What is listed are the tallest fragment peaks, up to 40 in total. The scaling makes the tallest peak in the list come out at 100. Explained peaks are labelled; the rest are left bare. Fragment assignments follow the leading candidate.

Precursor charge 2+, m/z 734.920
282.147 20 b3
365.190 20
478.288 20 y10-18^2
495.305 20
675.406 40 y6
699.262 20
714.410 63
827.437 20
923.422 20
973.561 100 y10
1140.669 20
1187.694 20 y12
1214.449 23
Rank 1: [Gln->pyro-Glu]-QGLTLGAGLSLTQVK
Match probability: 0.60

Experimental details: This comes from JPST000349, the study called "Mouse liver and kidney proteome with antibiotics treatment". Organism of origin: Mus musculus. The study asks how dysbiosis (altered gut flora, for example after antibiotic treatment) changes protein levels in mouse liver and kidney, focusing on drug-metabolizing enzymes and transporters relevant to pharmacokinetics. Digested with trypsin. The experiment used TripleTOF 5600 as its mass spectrometer.